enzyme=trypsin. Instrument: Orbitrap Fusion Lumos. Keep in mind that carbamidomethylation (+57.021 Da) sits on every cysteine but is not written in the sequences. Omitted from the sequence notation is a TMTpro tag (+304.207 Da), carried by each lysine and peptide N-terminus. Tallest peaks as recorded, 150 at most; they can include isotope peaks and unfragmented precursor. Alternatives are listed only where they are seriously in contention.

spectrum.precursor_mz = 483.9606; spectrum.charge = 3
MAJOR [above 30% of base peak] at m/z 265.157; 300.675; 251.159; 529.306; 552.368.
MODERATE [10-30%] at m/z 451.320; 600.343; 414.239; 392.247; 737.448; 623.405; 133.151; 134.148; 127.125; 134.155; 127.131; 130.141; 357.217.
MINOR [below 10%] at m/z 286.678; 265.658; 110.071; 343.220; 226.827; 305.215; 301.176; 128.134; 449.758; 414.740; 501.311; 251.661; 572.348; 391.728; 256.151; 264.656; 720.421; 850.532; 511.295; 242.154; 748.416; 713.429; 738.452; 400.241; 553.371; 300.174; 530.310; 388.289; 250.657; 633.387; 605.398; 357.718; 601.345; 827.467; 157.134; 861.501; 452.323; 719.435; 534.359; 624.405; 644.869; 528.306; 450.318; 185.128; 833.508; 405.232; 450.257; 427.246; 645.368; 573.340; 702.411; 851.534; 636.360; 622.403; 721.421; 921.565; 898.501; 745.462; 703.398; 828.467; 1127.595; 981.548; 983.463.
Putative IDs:
#1 SHALNATK | 99%
Modified residues: only the fixed ones | Monoisotopic mass: 1448.8597 Da | Precursor error: +0.2 ppm | Bond coverage: 7 of 7 | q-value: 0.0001
Fragment ions: 110.07 is imm H, 127.13 is reporter ion, 127.13 is reporter ion, 128.13 is reporter ion, 130.14 is reporter ion, 133.15 is reporter ion, 134.15 is reporter ion, 134.16 is reporter ion, 157.13 is int. AL-CO, 185.13 is int. AL, 256.15 is b(2)-H2O++, 265.16 is b(2)++, 265.66 is b(2)++ M+1, 300.68 is b(3)++, 301.18 is b(3)++ M+1, 305.22 is cleaved tag, 357.22 is b(4)++, 357.72 is b(4)++ M+1, 392.25 is b(1), 405.23 is b(5)-H2O++, 414.24 is b(5)++, 414.74 is b(5)++ M+1, 449.76 is b(6)++, 450.26 is b(6)++ M+1, 451.32 is y(1), 452.32 is y(1) M+1, 501.31 is a(2), 511.30 is b(2)-H2O, 529.31 is b(2), 530.31 is b(2) M+1, 534.36 is y(2)-H2O, 552.37 is y(2), 553.37 is y(2) M+1, 572.35 is a(3), 600.34 is b(3), 601.35 is b(3) M+1, 605.40 is y(3)-H2O, 623.41 is y(3), 624.41 is y(3) M+1, 713.43 is b(4), 719.44 is y(4)-H2O, 720.42 is y(4)-NH3, 721.42 is y(4)-NH3 M+1, 737.45 is y(4), 738.45 is y(4) M+1, 827.47 is b(5), 828.47 is b(5) M+1, 833.51 is y(5)-NH3, 850.53 is y(5), 851.53 is y(5) M+1, 898.50 is b(6), 921.57 is y(6), 981.55 is b(7)-H2O